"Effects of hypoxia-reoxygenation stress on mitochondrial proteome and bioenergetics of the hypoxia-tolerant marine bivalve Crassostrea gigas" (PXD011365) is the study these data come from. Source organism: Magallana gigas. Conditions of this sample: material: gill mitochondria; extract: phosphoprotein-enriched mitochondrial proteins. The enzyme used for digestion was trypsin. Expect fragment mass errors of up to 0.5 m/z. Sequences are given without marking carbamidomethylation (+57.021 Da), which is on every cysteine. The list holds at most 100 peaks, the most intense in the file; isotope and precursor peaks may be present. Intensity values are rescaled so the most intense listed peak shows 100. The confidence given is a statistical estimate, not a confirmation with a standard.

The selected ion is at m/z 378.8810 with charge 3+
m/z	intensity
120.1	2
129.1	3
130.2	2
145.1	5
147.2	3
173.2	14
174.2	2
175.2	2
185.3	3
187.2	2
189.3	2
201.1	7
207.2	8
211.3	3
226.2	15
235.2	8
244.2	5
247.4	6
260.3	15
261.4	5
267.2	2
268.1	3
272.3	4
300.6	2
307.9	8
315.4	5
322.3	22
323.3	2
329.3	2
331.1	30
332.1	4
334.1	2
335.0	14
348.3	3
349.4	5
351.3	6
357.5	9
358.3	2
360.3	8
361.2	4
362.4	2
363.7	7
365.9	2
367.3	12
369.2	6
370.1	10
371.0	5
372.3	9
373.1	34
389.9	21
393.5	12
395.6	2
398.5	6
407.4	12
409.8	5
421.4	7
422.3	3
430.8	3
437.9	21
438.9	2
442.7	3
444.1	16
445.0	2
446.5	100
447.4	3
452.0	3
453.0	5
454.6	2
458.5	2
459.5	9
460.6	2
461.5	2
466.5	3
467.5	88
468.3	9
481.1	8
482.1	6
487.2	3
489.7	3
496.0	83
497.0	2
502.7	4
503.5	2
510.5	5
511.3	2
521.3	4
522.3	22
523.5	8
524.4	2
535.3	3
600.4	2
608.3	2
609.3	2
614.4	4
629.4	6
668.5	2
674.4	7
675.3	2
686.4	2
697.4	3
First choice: GSVIDKNVFR 0.99
Formula: C50H83N15O15 | Theoretical neutral mass: 1133.6193 Da | Error: +1.6 ppm | Intensity explained: 42% | Backbone bonds with an ion: 7 of 9 | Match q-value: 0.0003 | Neutral mass: 1133.621 Da | Order not shown by the fragments: G1-S2, D5-K6
Fragment matches: 322.3 (y2), 535.3 (y4), 389.9 (y6²⁺), 260.3 (y6³⁺), 446.5 (y7²⁺), 496.0 (y8²⁺), 331.1 (y8³⁺), 145.1 (b2), 244.2 (b3), 600.4 (b6), 357.5 (b7²⁺), 407.4 (b8²⁺), 481.1 (b9²⁺), 226.2 (b3-H2O), 373.1 (precursor-H2O³⁺)